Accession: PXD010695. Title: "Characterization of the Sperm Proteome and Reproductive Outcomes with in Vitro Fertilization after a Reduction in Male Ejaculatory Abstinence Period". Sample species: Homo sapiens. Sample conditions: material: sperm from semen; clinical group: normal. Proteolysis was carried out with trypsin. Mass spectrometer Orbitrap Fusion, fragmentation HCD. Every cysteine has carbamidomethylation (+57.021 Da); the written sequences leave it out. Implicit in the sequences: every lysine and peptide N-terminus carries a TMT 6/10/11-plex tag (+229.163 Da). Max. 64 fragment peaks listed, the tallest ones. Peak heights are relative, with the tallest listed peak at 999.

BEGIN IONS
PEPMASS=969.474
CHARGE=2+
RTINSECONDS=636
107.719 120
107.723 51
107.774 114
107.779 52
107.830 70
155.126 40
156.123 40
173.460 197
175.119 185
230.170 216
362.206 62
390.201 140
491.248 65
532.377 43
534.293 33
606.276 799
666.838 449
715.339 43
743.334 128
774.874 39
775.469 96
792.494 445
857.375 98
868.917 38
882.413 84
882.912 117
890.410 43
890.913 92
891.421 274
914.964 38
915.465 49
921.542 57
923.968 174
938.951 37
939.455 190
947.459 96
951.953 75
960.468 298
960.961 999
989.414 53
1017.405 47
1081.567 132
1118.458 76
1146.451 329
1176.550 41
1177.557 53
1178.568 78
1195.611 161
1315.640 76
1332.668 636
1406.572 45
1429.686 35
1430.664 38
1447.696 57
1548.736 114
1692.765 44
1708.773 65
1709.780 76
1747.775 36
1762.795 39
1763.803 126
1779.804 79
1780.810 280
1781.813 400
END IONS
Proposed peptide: CTDHNCEPYKR
Reliability: very high, 99%
Lower-ranked matches: none found
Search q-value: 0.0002; Protein match: Zona pellucida-binding protein 1 (ZPBP, Q9BS86); Protein positions: 248-258; Observed mass: 1936.933 Da; Order taken from the database: P8-Y9
Fragment matches:
mz,ion
960.961,prec-NH3 2+
606.276,b3
1332.668,y8
666.838,y8 2+
792.494,y4
1146.451,b7
960.468,prec-H2O 2+
230.170,intact tag
175.119,y1
1195.611,y7
390.201,b1
1081.567,y6
743.334,b4
882.912,b10 2+ isotope
1548.736,y10
857.375,b5
775.469,y4-NH3
882.413,b10 2+
1315.640,y8-NH3
1118.458,a7
491.248,b2
362.206,a1
1447.696,y9
921.542,y5
989.414,a6
1017.405,b6
1406.572,b9
532.377,y2
715.339,y9-H2O 2+
774.874,y10 2+
1430.664,y9-NH3
1429.686,y9-H2O